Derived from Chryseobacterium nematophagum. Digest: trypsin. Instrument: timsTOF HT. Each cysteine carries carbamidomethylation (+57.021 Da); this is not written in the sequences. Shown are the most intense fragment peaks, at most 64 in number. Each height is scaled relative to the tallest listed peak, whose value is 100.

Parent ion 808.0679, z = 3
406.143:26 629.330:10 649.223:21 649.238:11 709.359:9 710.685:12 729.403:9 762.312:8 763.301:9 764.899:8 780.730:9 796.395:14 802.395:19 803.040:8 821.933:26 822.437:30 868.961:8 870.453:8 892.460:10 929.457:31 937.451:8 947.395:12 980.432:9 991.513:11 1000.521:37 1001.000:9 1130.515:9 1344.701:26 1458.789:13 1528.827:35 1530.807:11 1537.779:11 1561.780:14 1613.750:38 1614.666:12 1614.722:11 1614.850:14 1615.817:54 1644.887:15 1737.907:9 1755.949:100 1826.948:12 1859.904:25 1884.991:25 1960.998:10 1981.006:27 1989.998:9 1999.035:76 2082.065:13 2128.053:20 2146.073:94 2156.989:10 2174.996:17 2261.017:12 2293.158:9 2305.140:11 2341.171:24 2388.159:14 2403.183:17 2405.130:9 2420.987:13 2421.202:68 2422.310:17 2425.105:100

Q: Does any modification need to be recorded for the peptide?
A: Yes, this peptide has oxidation on M3.

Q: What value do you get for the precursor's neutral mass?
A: 2421.182 Da, where the mass equals 3 times (m/z − 1.00728).

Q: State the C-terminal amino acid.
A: Residue: lysine (K).

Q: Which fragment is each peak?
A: y8 = 929.457, y11^2+ = 629.330, y12 = 1344.701, y13^2+ = 729.403, y14 = 1528.827, y15^2+ = 821.933, y16 = 1755.949, y17 = 1884.991, y18 = 1999.035, y19 = 2146.073, y20 = 2293.158, y18-H2O = 1981.006, y18-NH3^2+ = 991.513, y19-CH4SO = 2082.065, y19-H2O = 2128.053, b3-H2O = 406.143, b5-H2O = 649.223, b6-H2O = 762.312, b6-NH3 = 763.301, b8-H2O = 947.395, prec-NH3^3+ = 802.395, y15^2+ isotope = 822.437

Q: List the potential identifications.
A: EFM(+15.99)NELNAISTVKPEELENAK [secure]

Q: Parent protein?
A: Insulinase family protein (D1631_15240, A0A3M7TJA9), residues 353 to 373; number of other genes with the same peptide: 1.